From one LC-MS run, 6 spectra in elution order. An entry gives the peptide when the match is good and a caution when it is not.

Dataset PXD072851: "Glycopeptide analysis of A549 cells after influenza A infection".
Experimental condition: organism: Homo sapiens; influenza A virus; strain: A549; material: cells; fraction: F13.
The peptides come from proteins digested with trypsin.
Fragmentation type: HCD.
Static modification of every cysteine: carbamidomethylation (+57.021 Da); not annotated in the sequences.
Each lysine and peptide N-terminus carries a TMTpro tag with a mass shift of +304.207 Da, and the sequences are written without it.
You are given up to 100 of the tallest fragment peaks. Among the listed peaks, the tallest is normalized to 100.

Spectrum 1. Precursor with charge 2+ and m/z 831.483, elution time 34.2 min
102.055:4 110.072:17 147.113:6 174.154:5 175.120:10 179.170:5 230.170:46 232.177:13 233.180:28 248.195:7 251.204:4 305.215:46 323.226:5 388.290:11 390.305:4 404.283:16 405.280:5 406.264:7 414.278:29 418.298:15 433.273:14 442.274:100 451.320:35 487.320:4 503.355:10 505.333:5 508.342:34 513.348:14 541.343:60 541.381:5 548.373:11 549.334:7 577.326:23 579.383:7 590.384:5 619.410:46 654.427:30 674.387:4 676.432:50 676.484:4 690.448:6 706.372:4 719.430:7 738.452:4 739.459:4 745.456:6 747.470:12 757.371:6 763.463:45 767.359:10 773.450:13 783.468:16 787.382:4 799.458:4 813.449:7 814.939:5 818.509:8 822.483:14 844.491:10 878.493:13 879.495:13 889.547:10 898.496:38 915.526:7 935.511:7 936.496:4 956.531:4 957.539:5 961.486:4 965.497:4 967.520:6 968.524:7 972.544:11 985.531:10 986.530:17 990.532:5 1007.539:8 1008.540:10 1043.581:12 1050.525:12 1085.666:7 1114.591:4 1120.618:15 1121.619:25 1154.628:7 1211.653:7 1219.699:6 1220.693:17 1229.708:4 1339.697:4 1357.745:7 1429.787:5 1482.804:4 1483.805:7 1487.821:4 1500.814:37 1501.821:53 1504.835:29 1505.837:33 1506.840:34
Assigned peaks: immonium E = 102.055, immonium H = 110.072, cleaved tag = 305.215, a1 = 414.278, b1 = 442.274, y1 = 451.320, y2 = 508.342, a2 = 513.348, b2 = 541.343, y3 = 579.383, b3 = 654.427, y4 = 676.432, y5-H2O = 745.456, y5 = 763.463, b4 = 783.468, y6 = 878.493, y6 M+1 = 879.495, b5 = 898.496, a6 = 957.539, b6-H2O = 967.520, b6-H2O M+1 = 968.524, b6 = 985.531, b6 M+1 = 986.530, y7 = 1007.539, y7 M+1 = 1008.540, y8 = 1120.618, y8 M+1 = 1121.619
Ranking:
1) HVLEDSPAGK at M+1 (confidence 0.99)
Formula: C61[13C]14H123N15[15N]4O22
Taxon: Homo sapiens
Stretches of unproven order: none

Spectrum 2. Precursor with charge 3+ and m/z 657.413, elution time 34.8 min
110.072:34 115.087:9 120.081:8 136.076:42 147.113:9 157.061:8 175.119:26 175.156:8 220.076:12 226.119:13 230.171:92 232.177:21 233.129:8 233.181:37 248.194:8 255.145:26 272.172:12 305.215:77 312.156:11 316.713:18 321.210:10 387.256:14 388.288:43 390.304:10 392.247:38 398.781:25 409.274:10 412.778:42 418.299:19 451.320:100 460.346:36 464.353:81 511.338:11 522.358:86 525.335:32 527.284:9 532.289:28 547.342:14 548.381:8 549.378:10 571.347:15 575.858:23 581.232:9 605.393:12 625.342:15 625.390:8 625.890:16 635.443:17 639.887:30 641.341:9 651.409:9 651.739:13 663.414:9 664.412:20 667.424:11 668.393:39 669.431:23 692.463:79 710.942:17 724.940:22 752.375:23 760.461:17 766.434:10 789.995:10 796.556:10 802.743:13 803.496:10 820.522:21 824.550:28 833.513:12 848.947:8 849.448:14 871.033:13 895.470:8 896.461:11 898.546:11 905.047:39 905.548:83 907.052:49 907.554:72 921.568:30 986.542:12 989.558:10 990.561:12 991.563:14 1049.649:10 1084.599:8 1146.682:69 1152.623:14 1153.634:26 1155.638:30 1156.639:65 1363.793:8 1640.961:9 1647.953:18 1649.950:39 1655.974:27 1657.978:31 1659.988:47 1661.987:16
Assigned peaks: cleaved tag = 305.215, b1 = 392.247, b2²⁺ = 412.778, y1 = 451.320, y2 = 522.358, b4²⁺ = 525.335, b5²⁺ = 575.858, y3 = 635.443, b6²⁺ = 639.887, precursor-H2O³⁺ = 651.409, precursor-NH3³⁺ = 651.739, b7²⁺ = 668.393, y4 = 692.463, b8²⁺ = 724.940, b9²⁺ = 760.461, y9²⁺ = 789.995, a2 = 796.556, y5-NH3 = 803.496, y5 = 820.522, b2 = 824.550, y6 = 921.568, y8 = 1146.682
Ranking:
1) SKPQTQGLAK (confidence 0.99)
Formula: C69[13C]21H155N17[15N]6O24
Taxon: Homo sapiens
Stretches of unproven order: P3-Q4

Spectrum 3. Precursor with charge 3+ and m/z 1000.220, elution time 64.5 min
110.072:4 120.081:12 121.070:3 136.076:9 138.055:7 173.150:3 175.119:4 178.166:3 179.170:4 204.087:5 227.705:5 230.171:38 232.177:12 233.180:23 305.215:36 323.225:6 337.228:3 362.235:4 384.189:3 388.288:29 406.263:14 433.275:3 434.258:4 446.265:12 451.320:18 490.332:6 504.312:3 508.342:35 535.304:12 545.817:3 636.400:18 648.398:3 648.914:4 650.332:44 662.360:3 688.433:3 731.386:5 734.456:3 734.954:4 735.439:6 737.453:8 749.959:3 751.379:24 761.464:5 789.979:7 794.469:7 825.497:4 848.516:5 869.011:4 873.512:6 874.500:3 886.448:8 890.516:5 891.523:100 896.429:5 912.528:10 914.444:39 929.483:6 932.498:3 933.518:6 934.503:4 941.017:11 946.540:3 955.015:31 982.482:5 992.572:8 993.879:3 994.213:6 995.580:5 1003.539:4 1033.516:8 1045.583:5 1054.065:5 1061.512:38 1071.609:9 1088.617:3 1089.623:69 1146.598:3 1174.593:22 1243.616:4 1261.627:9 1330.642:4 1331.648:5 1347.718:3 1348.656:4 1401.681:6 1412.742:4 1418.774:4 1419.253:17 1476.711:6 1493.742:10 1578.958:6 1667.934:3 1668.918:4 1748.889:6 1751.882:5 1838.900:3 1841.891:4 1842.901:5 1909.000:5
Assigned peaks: immonium F = 120.081, immonium Y = 136.076, cleaved tag = 305.215, internal PGTQ = 384.189, b1 = 406.263, y6²⁺ = 446.265, y1 = 451.320, y2-H2O = 490.332, y2 = 508.342, b2 = 535.304, y3 = 636.400, internal SAGK = 648.398, b3 = 650.332, internal GKPT = 688.433, y4 = 737.453, b4 = 751.379, y9²⁺ = 761.464, y10²⁺ = 789.979, y5 = 794.469, y11²⁺ = 825.497, y12²⁺ = 869.011, y6-H2O = 873.512, y6-NH3 = 874.500, a5 = 886.448, y6 = 891.523, b5-H2O = 896.429, y13²⁺ = 912.528, b5 = 914.444, b12²⁺ = 955.015, y7 = 992.572, precursor-H2O³⁺ = 993.879, precursor-NH3³⁺ = 994.213, b13²⁺ = 1003.539, a6 = 1033.516, b14²⁺ = 1054.065, b6 = 1061.512, y8-H2O = 1071.609, y8 = 1089.623, a7 = 1146.598, b7 = 1174.593, b8-H2O = 1243.616, b8 = 1261.627, b9-H2O = 1330.642, b9-H2O M+1 = 1331.648, b9 = 1348.656, b10-H2O = 1401.681, b11 = 1476.711, y10 = 1578.958
Ranking:
1) TEDTYFISSAGKPTPGTQGK at M+1 (confidence 0.99)
Formula: C115[13C]21H216N26[15N]6O42
Taxon: Homo sapiens
Stretches of unproven order: none

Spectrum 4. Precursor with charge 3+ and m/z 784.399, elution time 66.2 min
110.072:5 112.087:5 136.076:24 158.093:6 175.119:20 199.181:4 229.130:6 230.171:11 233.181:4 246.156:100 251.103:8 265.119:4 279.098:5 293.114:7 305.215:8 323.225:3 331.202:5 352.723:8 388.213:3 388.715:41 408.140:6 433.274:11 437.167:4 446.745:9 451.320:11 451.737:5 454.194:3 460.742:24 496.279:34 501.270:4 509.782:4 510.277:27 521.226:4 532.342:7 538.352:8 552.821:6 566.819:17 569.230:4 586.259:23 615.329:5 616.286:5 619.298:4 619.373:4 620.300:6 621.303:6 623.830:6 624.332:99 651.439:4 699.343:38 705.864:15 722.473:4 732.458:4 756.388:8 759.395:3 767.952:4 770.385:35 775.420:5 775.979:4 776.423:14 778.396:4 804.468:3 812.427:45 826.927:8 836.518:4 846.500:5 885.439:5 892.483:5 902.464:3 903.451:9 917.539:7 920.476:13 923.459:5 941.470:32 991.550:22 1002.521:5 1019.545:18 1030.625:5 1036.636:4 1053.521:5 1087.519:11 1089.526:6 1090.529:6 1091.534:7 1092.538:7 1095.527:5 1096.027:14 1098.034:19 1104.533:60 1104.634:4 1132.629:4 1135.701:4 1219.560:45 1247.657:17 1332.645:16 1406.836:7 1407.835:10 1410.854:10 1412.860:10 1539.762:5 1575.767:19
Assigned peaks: immonium R-NH3 = 112.087, immonium Y = 136.076, y1-NH3 = 158.093, y1 = 175.119, y2-NH3 = 229.130, y2 = 246.156, internal DY-CO = 251.103, internal YE-CO = 265.119, internal DY = 279.098, internal YE = 293.114, cleaved tag = 305.215, b3²⁺ = 331.202, b4²⁺ = 388.715, internal DYE = 408.140, b6-H2O²⁺ = 451.737, internal ID[-18.0106]QD = 454.194, b6²⁺ = 460.742, b7-H2O²⁺ = 501.270, b7²⁺ = 510.277, internal IDYE = 521.226, b8²⁺ = 566.819, y5-NH3 = 569.230, y5 = 586.259, b9-H2O²⁺ = 615.329, b9²⁺ = 624.332, y6 = 699.343, b10²⁺ = 705.864, b4-NH3 = 759.395, b11²⁺ = 770.385, b4 = 776.423, precursor-H2O³⁺ = 778.396, y7 = 812.427, b12²⁺ = 826.927, a6 = 892.483, b6-H2O = 902.464, b6-NH3 = 903.451, b6 = 920.476, y8-H2O = 923.459, y8 = 941.470, a7 = 991.550, b7-NH3 = 1002.521, b7 = 1019.545, b16²⁺ = 1053.521, y9 = 1104.533, a8 = 1104.634, b8 = 1132.629, y10 = 1219.560, b9 = 1247.657, y11 = 1332.645, b11 = 1539.762, y14 = 1575.767
Ranking:
1) RAEDGSVIDYELID[-18.0106]QDAR (confidence 0.45)
2) RAEDGSVIDYELIDQD[-18.0106]AR (confidence 0.45)
Taxon: Homo sapiens

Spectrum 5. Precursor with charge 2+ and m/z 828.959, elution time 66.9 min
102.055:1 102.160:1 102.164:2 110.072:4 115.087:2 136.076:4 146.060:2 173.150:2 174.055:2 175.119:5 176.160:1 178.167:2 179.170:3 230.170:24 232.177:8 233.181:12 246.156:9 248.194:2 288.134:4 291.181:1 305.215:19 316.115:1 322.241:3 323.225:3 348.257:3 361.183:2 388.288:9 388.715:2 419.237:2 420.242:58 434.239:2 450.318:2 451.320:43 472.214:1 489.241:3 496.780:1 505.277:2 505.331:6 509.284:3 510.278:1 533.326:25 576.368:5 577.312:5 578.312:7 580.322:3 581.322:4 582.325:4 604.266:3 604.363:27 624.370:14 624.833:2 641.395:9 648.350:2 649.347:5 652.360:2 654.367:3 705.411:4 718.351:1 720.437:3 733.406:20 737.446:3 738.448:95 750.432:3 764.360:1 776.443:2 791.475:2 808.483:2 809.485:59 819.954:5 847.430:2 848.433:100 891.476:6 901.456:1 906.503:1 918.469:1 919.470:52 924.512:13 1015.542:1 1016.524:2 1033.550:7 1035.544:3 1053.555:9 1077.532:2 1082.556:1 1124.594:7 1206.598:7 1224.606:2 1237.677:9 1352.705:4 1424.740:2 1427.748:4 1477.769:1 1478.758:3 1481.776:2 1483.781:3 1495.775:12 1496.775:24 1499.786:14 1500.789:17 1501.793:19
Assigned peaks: immonium E = 102.055, internal PW[+3.9949] = 288.134, cleaved tag = 305.215, internal AED = 316.115, b1 = 420.242, y1 = 451.320, a2 = 505.331, b2 = 533.326, a3 = 576.368, b3 = 604.363, y2-NH3 = 624.370, y2 = 641.395, a4 = 705.411, y3-H2O = 720.437, b4 = 733.406, y3 = 738.448, y4-H2O = 791.475, y4 = 809.485, precursor-H2O²⁺ = 819.954, b5 = 848.433, a6 = 891.476, b6-H2O = 901.456, y5-H2O = 906.503, b6 = 919.470, y5 = 924.512, b7 = 1016.524, y6-H2O = 1035.544, y6 = 1053.555, y7 = 1124.594, b8 = 1206.598, y8 = 1237.677
Ranking:
1) DLAEDAPW[+3.9949]K (confidence 0.90)
Formula: C62[13C]14H119N13[15N]4O23
Stretches of unproven order: none

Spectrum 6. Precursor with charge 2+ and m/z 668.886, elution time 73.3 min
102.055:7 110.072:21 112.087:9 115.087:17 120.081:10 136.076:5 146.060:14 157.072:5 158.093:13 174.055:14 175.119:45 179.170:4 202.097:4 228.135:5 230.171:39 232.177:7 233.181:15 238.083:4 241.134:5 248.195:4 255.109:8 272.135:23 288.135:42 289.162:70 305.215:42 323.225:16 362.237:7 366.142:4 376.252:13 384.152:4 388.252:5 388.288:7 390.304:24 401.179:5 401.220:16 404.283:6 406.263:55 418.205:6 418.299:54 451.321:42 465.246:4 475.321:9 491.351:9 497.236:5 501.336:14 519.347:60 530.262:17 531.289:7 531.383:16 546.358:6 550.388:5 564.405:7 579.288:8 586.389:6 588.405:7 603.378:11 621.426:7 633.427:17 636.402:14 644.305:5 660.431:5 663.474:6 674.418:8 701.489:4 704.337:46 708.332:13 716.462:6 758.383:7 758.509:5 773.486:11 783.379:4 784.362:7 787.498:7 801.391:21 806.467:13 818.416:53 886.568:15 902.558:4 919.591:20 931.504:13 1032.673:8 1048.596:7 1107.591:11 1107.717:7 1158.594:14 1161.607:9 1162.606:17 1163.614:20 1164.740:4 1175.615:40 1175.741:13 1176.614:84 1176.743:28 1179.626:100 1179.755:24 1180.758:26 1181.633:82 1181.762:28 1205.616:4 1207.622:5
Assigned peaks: immonium E = 102.055, immonium R-NH3 = 112.087, y1-NH3 = 158.093, y1 = 175.119, y2-NH3 = 272.135, y2 = 289.162, cleaved tag = 305.215, y3-NH3 = 401.179, internal IPW[+3.9949] = 401.220, b1 = 406.263, y3 = 418.205, a2 = 491.351, b2-H2O = 501.336, b2 = 519.347, internal PW[+3.9949]LE = 530.262, y4 = 531.289, a3 = 588.405, internal PW[+3.9949]LEN = 644.305, y5-NH3 = 704.337, y6-NH3 = 801.391, b4 = 806.467, y6 = 818.416, y7 = 931.504, b6 = 1048.596
Ranking:
1) TIPW[+3.9949]LENR (confidence 0.90)
Formula: C54[13C]7H98N14[15N]2O17
Stretches of unproven order: P3-W4